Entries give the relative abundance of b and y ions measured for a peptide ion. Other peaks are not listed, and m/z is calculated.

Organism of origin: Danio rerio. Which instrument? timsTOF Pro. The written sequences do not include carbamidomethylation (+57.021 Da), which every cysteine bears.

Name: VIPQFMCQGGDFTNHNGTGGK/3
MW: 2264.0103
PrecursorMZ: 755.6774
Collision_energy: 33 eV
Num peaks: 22
213.160 88 b2
335.667 76 y7 2+
362.203 42 y4
419.225 100 y5
443.212 60 y9 2+
516.747 78 y10 2+
533.268 36 y6
585.340 15 b5
602.771 36 y12 2+
631.281 39 y13 2+
670.327 53 y7
695.311 32 y14 2+
716.380 39 b6
775.326 56 y15 2+
784.370 57 y8
840.846 62 y16 2+
885.417 44 y9
914.380 56 y17 2+
978.410 51 y18 2+
1026.936 39 y19 2+
1032.486 53 y10
1147.513 15 y11

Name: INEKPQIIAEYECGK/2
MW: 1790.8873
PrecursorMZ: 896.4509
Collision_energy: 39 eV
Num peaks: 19
228.134 31 b2
357.177 68 b3
364.165 100 y3
485.272 64 b4
493.208 8 y4
582.325 42 b5
656.271 26 y5
710.383 33 b6
785.313 27 y6
823.467 29 b7
856.351 41 y7
936.551 37 b8
969.435 46 y8
1007.588 20 b9
1082.519 36 y9
1136.631 7 b10
1307.630 8 y11
1428.737 7 b12
1564.768 8 y13

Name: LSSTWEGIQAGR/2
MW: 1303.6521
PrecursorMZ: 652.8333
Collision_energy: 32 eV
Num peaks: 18
201.123 14 b2
232.140 12 y2
288.155 8 b3
303.178 13 y3
389.203 14 b4
431.236 34 y4
544.320 17 y5
575.282 11 b5
601.342 60 y6
704.325 7 b6
730.384 100 y7
761.346 6 b7
874.430 3 b8
916.464 27 y8
1002.489 2 b9
1017.511 12 y9
1104.543 12 y10
1191.575 12 y11

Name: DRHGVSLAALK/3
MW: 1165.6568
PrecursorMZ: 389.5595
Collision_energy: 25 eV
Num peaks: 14
272.135 69 b2
326.662 91 b6 2+
331.234 15 y3
383.204 100 b7 2+
402.271 57 y4
409.194 13 b3
466.216 28 b4
565.284 69 b5
602.387 13 y6
652.316 71 b6
701.456 59 y7
765.400 57 b7
836.437 47 b8
907.474 53 b9

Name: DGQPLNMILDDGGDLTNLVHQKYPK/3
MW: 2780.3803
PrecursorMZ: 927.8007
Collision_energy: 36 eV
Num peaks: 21
244.166 58 y2
301.114 32 b3
398.167 13 b4
407.229 66 y3
511.251 55 b5
625.294 30 b6
663.382 77 y5
756.334 46 b7
800.441 27 y6
842.936 65 y15 2+
869.419 24 b8
900.450 56 y16 2+
956.992 100 y17 2+
1013.534 32 y18 2+
1079.054 56 y19 2+
1097.530 82 b10
1136.076 58 y20 2+
1192.618 62 y21 2+
1212.557 15 b11
1241.144 77 y22 2+
1269.618 28 b23 2+

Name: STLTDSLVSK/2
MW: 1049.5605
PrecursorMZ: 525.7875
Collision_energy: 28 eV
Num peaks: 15
189.087 23 b2
234.145 13 y2
302.171 34 b3
333.213 72 y3
403.219 20 b4
446.297 61 y4
518.246 83 b5
533.329 100 y5
605.278 30 b6
648.356 81 y6
718.362 49 b7
749.404 85 y7
817.430 10 b8
862.488 17 y8
963.536 11 y9

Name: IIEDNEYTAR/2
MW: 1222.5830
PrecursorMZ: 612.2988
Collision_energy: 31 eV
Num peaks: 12
227.175 21 b2
347.204 74 y3
356.218 6 b3
471.245 22 b4
510.267 15 y4
585.288 15 b5
639.310 51 y5
714.330 13 b6
753.353 40 y6
868.380 58 y7
997.422 100 y8
1110.506 25 y9

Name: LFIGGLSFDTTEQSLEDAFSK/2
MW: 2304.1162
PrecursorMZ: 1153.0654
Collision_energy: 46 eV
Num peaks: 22
234.145 79 y2
261.160 45 b2
374.244 22 b3
381.213 76 y3
431.265 62 b4
452.250 28 y4
488.287 100 b5
567.277 43 y5
601.371 94 b6
688.403 12 b7
696.320 59 y6
809.404 12 y7
835.471 20 b8
896.436 25 y8
950.498 37 b9
1024.495 64 y9
1051.546 46 b10
1152.594 47 b11
1153.537 23 y10
1254.585 44 y11
1281.636 38 b12
1470.659 30 y13

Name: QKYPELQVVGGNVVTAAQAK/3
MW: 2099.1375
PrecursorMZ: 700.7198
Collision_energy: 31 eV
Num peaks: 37
346.208 100 y3
417.246 10 y4
420.224 21 b3
444.235 87 b7 2+
479.769 32 y10 2+
488.283 50 y5
493.769 88 b8 2+
508.280 51 y11 2+
543.303 9 b9 2+
557.814 91 y12 2+
571.814 72 b10 2+
589.330 23 y6
600.325 10 b11 2+
607.349 20 y13 2+
646.320 10 b5
657.346 49 b12 2+
671.378 42 y14 2+
688.399 40 y7
706.880 62 b13 2+
756.414 49 b14 2+
759.404 34 b6
787.467 37 y8
806.938 66 b15 2+
840.968 38 y17 2+
842.457 50 b16 2+
887.462 67 b7
901.510 10 y9
922.499 39 y18 2+
958.532 42 y10
977.523 53 b19 2+
986.531 46 b8
986.547 34 y19 2+
1015.553 21 y11
1085.599 10 b9
1114.621 31 y12
1142.620 39 b10
1213.690 10 y13